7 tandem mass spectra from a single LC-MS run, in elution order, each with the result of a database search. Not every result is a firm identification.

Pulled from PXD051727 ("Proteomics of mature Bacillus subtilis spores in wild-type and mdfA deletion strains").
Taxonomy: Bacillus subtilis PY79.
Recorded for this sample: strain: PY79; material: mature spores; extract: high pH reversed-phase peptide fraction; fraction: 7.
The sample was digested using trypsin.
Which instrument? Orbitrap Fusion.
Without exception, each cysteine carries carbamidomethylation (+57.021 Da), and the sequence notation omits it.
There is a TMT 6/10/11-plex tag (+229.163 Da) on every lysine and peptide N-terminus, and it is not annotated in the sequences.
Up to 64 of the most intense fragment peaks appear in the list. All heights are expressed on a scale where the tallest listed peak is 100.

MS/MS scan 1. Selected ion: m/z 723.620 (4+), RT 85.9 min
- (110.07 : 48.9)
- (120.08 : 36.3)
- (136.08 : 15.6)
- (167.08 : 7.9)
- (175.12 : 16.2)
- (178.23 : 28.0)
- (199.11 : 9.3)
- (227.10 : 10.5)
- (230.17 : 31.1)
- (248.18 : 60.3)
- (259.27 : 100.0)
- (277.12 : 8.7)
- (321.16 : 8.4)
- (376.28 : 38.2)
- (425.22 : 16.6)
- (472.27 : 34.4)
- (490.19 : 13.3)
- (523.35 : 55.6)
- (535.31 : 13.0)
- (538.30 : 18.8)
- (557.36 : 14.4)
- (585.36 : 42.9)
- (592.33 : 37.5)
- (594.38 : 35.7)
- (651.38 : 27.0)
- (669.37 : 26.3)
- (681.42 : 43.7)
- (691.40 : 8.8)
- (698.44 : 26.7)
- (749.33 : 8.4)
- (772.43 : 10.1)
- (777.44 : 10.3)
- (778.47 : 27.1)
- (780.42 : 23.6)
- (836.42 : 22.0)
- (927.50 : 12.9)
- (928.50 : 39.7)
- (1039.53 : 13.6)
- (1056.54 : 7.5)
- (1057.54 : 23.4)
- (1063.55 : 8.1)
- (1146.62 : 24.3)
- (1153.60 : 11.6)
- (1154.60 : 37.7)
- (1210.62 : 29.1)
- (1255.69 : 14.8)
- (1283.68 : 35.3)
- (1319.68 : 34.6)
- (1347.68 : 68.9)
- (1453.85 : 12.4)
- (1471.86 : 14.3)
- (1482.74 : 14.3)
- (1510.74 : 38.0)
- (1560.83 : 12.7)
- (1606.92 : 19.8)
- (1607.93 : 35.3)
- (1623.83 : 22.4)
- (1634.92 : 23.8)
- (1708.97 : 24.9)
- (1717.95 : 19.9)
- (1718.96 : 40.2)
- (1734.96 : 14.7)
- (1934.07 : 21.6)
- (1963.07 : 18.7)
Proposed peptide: TGFGPM(ox)LGGFHYLPYNDPSAFK via the M+1 peak
Estimated probability: 85%
Could also be: TGFGPM(ox)LGGFHYLPYN(deam)DPSAFK, 10%
Protein match: Acetylornithine aminotransferase (argD, P36839)
Location: 140-161
Observed mass: 2890.451 Da (M+1 peak)
Residues whose order the peaks leave open: T1-F3, P5-M6, L7-G9, P14-D17
What each peak is for the first candidate: 376.28 = y1 | 523.35 = y2 | 594.38 = y3 | 681.42 = y4 | 778.47 = y5 | 535.31 = b3 | 592.33 = b4 | 836.42 = b6 | 1063.55 = b9 | 1210.62 = b10 | 1347.68 = b11 | 1510.74 = b12 | 1623.83 = b13 | 1146.62 = b10-CH4SO | 1283.68 = b11-CH4SO | 1319.68 = a11 | 1482.74 = a12 | 490.19 = PYND internal | 110.07 = imm H | 120.08 = imm F | 136.08 = imm Y | 230.17 = intact tag

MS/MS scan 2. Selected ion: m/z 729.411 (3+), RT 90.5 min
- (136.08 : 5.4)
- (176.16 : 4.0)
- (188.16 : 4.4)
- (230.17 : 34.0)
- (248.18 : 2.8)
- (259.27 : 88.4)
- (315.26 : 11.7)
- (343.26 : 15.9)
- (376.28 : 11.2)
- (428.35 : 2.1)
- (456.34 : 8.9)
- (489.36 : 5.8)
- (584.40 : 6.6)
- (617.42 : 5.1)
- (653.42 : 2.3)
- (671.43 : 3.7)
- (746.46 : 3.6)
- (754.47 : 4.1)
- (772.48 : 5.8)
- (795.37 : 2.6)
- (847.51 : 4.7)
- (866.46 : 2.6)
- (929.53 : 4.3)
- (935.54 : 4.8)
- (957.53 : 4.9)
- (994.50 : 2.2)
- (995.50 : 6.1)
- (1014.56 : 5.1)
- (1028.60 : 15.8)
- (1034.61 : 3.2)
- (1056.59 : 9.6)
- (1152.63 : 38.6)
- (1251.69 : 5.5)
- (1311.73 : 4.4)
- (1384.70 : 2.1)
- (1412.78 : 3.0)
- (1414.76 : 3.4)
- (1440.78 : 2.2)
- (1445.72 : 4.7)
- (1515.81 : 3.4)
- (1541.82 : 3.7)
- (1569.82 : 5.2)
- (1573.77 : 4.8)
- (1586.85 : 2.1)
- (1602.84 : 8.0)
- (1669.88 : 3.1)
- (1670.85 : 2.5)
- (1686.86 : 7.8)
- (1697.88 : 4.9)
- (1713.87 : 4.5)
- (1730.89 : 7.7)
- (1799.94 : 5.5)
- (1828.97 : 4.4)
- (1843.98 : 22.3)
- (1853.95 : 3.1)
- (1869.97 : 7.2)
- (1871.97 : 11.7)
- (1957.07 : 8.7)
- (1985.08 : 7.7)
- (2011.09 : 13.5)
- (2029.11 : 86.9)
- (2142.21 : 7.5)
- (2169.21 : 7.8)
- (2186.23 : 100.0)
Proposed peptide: no reliable match
Observed mass: 2185.211 Da

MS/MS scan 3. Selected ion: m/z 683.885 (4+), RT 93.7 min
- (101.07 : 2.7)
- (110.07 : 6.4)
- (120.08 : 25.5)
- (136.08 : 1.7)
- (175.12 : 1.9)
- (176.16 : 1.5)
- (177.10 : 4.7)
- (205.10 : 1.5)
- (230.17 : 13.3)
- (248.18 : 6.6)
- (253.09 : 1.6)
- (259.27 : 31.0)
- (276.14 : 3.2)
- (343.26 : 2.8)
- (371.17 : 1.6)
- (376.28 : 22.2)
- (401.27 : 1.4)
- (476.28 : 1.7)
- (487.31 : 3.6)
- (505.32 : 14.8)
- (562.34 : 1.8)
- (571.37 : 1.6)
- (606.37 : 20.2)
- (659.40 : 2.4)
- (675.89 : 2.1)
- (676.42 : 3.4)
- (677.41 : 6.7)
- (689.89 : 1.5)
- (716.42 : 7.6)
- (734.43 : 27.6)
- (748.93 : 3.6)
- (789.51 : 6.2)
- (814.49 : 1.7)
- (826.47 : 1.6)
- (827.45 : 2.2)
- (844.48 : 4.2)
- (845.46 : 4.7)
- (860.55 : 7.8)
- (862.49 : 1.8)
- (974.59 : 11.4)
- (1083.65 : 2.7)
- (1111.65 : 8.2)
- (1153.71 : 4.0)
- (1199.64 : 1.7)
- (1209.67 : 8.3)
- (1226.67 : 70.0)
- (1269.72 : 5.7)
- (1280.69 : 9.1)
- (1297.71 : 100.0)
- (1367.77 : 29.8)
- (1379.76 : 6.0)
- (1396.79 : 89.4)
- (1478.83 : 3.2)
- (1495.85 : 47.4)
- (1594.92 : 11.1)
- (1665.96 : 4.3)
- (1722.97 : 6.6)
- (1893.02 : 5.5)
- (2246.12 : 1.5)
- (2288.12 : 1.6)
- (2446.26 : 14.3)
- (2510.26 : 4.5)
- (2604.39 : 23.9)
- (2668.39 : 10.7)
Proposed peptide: LFSVLANHDAVVVAGFQGATEK via the M+1 peak
Estimated probability: 99%
Could also be: none
Protein match: Aspartokinase 1 (dapG, Q04795)
Location: 126-147
Observed mass: 2731.511 Da (M+1 peak)
Residues whose order the peaks leave open: F2-V4
What each peak is: 376.28 = y1 | 505.32 = y2 | 606.37 = y3 | 677.41 = y4 | 734.43 = y5 | 862.49 = y6 | 343.26 = b1 | 676.42 = b4 | 789.51 = b5 | 860.55 = b6 | 974.59 = b7 | 1111.65 = b8 | 1226.67 = b9 | 1297.71 = b10 | 1396.79 = b11 | 1495.85 = b12 | 1594.92 = b13 | 1665.96 = b14 | 1722.97 = b15 | 487.31 = y2-H2O | 659.40 = y4-H2O | 716.42 = y5-H2O | 844.48 = y6-H2O | 845.46 = y6-NH3 | 1280.69 = b10-NH3 | 1379.76 = b11-NH3 | 689.89 = b11-H2O²⁺ | 1478.83 = b12-NH3 | 1083.65 = a8 | 1269.72 = a10 | 177.10 = GF-CO internal | 205.10 = GF internal | 253.09 = HD internal | 276.14 = FQ internal | 101.07 = imm Q | 110.07 = imm H | 120.08 = imm F | 230.17 = intact tag

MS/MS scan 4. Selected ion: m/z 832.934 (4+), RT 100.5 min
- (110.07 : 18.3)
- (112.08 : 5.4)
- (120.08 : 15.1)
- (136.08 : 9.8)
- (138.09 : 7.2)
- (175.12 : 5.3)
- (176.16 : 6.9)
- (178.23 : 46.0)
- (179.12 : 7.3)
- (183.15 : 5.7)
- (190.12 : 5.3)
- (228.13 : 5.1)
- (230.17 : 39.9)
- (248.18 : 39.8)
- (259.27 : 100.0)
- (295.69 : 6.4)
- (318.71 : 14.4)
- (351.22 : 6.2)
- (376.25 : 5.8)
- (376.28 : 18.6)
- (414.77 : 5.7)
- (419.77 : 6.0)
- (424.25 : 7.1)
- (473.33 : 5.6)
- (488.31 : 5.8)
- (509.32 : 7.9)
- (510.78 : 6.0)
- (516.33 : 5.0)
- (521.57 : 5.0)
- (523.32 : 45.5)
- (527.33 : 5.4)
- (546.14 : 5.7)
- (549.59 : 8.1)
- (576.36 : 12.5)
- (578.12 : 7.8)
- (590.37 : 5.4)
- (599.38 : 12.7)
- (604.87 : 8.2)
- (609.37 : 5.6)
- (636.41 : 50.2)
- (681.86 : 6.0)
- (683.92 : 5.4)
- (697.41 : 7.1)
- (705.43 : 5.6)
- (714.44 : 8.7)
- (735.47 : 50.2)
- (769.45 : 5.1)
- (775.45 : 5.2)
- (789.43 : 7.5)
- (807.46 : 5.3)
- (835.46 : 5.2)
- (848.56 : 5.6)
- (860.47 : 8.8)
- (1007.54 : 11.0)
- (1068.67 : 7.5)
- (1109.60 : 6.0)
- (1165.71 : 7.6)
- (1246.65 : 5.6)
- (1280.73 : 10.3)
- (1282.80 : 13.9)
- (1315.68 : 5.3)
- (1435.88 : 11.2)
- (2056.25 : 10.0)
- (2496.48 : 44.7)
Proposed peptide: HGVIVINAPN(deam)GNTISTAEHTFAM(ox)ISSLMR via the M+1 peak
Estimated probability: 30%
Could also be: HGVIVINAPNGNTISTAEHTFAM(ox)ISSLMR via the M+2 peak, 10%; HGVIVINAPNGNTISTAEHTFAMISSLM(ox)R via the M+2 peak, 10%; HGVIVIN(deam)APNGNTISTAEHTFAM(ox)ISSLMR via the M+1 peak, 5%
Observed mass: 3327.707 Da (M+1 peak)
What each peak is for the first candidate: 175.12 = y1 | 424.25 = b2 | 523.32 = b3 | 636.41 = b4 | 318.71 = b4²⁺ | 735.47 = b5 | 848.56 = b6 | 789.43 = y7-CH4SO | 860.47 = y8-CH4SO | 1007.54 = y9-CH4SO | 110.07 = imm H | 120.08 = imm F | 230.17 = intact tag

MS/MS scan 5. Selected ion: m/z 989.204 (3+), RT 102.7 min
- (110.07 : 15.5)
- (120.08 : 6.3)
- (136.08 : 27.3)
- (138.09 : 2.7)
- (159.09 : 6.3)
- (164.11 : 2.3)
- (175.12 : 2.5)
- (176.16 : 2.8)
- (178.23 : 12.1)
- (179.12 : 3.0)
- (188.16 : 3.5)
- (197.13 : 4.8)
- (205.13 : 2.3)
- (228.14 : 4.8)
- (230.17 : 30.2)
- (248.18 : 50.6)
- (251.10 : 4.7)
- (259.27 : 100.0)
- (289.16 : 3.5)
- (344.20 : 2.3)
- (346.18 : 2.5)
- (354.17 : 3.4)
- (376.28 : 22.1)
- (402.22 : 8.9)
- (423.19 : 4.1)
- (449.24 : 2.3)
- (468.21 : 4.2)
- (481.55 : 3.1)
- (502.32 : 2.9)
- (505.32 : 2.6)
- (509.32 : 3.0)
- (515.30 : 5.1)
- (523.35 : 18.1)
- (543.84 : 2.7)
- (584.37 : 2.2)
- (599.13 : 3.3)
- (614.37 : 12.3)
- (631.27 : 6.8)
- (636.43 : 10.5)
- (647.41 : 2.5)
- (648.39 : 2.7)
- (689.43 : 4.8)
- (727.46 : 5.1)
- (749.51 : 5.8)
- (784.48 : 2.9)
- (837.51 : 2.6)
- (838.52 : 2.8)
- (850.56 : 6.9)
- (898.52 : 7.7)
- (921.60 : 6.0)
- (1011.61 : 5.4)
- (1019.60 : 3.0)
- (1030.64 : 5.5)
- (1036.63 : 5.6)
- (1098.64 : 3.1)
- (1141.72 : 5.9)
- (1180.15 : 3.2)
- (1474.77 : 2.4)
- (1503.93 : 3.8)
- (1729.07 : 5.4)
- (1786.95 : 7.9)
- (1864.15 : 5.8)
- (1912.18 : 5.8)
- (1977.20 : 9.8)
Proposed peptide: GDIVIGNLSWQ(deam)EFSAVSESALRK
Estimated probability: 65%
Could also be: GDIVIGNLSWQEFSAVSESALRK via the M+1 peak, 25%
Protein match: Putative NADP-dependent oxidoreductase YfmJ (yfmJ, O34812)
Location: 89-111
Observed mass: 2964.590 Da
What each peak is for the first candidate: 376.28 = y1 | 1019.60 = y7 | 402.22 = b2 | 515.30 = b3 | 614.37 = b4 | 727.46 = b5 | 784.48 = b6 | 898.52 = b7 | 1011.61 = b8 | 1098.64 = b9 | 120.08 = imm F | 159.09 = imm W | 230.17 = intact tag

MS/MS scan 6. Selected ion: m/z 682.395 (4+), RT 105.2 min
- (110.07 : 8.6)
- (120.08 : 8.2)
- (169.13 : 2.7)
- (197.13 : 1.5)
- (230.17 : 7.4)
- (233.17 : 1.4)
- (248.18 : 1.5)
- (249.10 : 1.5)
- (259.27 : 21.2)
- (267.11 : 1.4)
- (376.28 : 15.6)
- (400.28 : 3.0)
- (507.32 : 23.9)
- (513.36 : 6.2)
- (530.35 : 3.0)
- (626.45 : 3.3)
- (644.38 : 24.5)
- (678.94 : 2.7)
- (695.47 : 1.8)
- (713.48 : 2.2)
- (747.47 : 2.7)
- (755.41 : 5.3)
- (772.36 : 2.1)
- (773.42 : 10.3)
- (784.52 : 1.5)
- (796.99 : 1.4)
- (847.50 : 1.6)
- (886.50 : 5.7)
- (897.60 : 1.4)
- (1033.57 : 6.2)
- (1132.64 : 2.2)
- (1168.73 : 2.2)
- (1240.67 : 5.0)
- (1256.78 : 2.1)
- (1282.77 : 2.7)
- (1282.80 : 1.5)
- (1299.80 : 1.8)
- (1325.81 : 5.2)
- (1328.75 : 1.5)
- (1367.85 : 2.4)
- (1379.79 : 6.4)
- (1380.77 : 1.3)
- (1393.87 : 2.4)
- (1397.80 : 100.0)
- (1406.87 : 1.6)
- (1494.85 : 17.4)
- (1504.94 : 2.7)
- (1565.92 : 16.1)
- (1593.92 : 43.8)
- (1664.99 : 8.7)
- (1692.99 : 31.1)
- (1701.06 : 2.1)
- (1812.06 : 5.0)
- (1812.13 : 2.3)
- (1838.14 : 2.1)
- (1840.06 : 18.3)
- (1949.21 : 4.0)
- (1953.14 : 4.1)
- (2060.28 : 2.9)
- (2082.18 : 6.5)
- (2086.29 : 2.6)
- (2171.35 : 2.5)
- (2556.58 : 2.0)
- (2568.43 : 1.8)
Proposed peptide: GLLISAIRDNDPVVFLEHMK via the M+1 peak
Estimated probability: 99%
Could also be: none
Protein match: Pyruvate dehydrogenase E1 component subunit beta (pdhB, P21882)
Location: 156-175
Observed mass: 2725.551 Da (M+1 peak)
Residues whose order the peaks leave open: G1-L2, R8-D9
What each peak is: 376.28 = y1 | 507.32 = y2 | 644.38 = y3 | 773.42 = y4 | 886.50 = y5 | 1033.57 = y6 | 1132.64 = y7 | 1328.75 = y9 | 400.28 = b2 | 513.36 = b3 | 626.45 = b4 | 713.48 = b5 | 784.52 = b6 | 897.60 = b7 | 1168.73 = b9 | 1282.77 = b10 | 1397.80 = b11 | 1494.85 = b12 | 1593.92 = b13 | 1692.99 = b14 | 1840.06 = b15 | 1953.14 = b16 | 2082.18 = b17 | 755.41 = y4-H2O | 695.47 = b5-H2O | 1379.79 = b11-H2O | 1380.77 = b11-NH3 | 1565.92 = a13 | 1664.99 = a14 | 1812.06 = a15 | 169.13 = PV-CO internal | 197.13 = PV internal | 249.10 = EH-H2O internal | 267.11 = EH internal | 110.07 = imm H | 120.08 = imm F | 230.17 = intact tag

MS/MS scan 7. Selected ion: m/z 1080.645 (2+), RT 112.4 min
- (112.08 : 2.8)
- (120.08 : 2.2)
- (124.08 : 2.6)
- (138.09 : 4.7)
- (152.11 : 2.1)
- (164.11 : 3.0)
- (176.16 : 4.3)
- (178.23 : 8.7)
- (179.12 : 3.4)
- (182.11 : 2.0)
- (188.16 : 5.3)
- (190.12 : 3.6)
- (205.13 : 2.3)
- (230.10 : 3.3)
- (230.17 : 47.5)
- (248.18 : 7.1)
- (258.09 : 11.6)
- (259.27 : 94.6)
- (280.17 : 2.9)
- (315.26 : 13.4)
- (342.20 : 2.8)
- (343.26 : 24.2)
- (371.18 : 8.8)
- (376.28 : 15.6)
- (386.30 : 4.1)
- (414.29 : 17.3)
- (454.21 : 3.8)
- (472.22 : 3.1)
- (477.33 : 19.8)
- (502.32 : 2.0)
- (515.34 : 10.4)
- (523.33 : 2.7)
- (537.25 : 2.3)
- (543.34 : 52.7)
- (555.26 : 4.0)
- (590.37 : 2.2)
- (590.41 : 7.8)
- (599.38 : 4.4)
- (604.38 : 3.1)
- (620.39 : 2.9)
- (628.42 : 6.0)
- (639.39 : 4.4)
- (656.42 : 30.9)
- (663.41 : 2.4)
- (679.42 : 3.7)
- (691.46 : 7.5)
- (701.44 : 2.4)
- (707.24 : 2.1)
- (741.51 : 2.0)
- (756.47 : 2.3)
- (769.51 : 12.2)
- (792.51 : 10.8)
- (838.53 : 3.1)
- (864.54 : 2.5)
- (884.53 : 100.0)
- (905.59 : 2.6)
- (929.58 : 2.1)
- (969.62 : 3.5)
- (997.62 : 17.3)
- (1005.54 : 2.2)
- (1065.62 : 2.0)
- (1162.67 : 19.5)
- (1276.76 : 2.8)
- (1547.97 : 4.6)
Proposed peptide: LAELLDIPCITTITK via the M+1 peak
Estimated probability: 99%
Could also be: none
Protein match: Electron transfer flavoprotein subunit beta (etfB, P94550)
Location: 131-145
Observed mass: 2159.275 Da (M+1 peak)
Residues whose order the peaks leave open: none
What each peak is: 376.28 = y1 | 477.33 = y2 | 590.41 = y3 | 691.46 = y4 | 792.51 = y5 | 905.59 = y6 | 1065.62 = y7 | 1162.67 = y8 | 343.26 = b1 | 414.29 = b2 | 543.34 = b3 | 656.42 = b4 | 769.51 = b5 | 884.53 = b6 | 997.62 = b7 | 315.26 = a1 | 386.30 = a2 | 515.34 = a3 | 628.42 = a4 | 741.51 = a5 | 969.62 = a7 | 230.10 = PC-CO internal | 258.09 = PC internal | 342.20 = LLD internal | 371.18 = IPC internal | 472.22 = PCIT internal | 230.17 = intact tag